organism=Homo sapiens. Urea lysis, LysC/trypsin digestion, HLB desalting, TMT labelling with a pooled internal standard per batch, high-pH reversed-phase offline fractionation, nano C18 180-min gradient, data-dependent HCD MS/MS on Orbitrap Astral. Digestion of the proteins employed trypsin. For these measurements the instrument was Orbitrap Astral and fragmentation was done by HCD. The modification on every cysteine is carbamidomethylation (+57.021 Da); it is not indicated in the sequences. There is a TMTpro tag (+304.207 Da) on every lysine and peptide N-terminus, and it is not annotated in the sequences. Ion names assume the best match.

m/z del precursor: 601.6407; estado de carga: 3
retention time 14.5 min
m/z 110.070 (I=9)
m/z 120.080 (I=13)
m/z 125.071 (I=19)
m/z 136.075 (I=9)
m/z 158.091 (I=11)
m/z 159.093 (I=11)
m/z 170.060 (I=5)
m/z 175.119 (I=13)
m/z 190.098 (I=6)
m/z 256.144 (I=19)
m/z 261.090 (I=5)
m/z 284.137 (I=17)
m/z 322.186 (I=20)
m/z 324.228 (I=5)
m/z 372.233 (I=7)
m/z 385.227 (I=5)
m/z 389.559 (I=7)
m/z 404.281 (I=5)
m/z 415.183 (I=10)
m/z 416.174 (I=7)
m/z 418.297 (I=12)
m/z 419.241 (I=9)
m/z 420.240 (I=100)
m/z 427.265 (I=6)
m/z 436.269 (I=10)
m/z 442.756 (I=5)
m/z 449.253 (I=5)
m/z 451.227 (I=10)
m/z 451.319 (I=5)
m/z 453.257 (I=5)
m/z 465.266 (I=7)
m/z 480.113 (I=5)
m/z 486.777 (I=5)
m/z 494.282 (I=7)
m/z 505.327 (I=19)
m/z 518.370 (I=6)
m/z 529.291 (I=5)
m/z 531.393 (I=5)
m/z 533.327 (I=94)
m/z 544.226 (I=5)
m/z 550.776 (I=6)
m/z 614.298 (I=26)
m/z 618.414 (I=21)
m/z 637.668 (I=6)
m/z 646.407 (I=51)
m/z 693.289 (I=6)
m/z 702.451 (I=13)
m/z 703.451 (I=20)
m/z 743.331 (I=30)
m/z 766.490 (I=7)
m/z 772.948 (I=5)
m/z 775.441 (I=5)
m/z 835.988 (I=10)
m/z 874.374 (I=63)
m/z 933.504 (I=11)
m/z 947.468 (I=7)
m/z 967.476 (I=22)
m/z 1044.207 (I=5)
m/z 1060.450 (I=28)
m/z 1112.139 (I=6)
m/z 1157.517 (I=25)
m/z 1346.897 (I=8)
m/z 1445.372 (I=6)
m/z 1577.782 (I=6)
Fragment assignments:
175.119 → y1
322.186 → y2
451.227 → y3
614.298 → y4
743.331 → y5
874.374 → y6
1060.450 → y7
1157.517 → y8
420.240 → b1
533.327 → b2
646.407 → b3
158.091 → y1-NH3
505.327 → a2
618.414 → a3
256.144 → internal-PW-CO
261.090 → internal-ME
284.137 → internal-PW
324.228 → internal-LIP
120.080 → Imm-F
136.075 → Imm-Y
159.093 → Imm-W
Leading candidate: DLIPWMEYEFR - 99%
Modified residues: only the fixed ones; Formula: C79[13C]7H124N16[15N]2O22S; Monoisotopic mass: 1801.9034 Da; Error: -1.7 ppm; Explained intensity: 64%; Protein match: Contactin-1 (CNTN1, Q12860); Protein positions: 670-680; Neutral mass: 1801.900 Da; Termini: one end was not made by the enzyme; Residues whose order the peaks leave open: none